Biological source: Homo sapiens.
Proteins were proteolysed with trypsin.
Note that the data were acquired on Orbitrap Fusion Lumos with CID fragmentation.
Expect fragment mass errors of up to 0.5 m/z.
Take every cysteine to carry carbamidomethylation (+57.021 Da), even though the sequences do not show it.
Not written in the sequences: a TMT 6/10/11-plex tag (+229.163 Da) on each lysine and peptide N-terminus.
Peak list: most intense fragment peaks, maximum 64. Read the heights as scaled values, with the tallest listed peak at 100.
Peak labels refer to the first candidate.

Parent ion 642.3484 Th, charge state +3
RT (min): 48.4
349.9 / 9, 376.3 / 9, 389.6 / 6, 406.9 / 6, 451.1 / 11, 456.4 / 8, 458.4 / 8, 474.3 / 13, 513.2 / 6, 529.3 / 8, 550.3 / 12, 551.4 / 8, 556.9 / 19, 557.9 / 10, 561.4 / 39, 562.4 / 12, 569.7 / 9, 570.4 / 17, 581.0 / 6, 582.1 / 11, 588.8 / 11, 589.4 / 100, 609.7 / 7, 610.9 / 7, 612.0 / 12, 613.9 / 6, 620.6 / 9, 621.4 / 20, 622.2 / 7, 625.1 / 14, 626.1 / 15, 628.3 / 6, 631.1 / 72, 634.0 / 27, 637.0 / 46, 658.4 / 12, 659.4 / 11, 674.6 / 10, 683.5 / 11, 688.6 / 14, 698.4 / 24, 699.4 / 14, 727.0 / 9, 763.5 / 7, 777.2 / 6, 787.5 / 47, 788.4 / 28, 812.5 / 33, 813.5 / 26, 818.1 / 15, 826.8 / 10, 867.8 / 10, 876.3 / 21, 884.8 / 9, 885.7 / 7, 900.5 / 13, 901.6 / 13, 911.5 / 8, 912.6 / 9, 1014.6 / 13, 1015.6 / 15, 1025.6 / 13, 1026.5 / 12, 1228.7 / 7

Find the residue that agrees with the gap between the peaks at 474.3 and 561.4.
The observed gap, 87.1, agrees with the residue mass of serine (S), 87.0.

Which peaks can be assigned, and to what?
y4 at 474.3 | y5 +S at 561.4 | y6 +H at 698.4 | y6++ at 349.9 | y7 +N at 812.5 | y7++ at 406.9 | y8 +V at 911.5 | y9 +N at 1025.6 | y10++ +L at 569.7 | b2 +EV at 458.4 | b3 +A at 529.3 | b4 +E at 658.4 | b5 +E at 787.5 | b6 +L at 900.5 | b7 +N at 1014.6 | b12++ at 777.2 | b14++ +VV at 876.3 | y5 13C at 562.4 | y6 13C at 699.4 | b5 13C at 788.4

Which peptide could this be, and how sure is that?
1) EVAEELNVNHSTVVR - firm

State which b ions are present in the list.
b2, b3, b4, b5, b6, b7, b12 and b14.

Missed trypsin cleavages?
There are none.

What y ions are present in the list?
y4, y5, y6, y7, y8, y9 and y10.

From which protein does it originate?
Histone-lysine N-methyltransferase SETMAR (SETMAR, Q53H47), residues 431 to 445.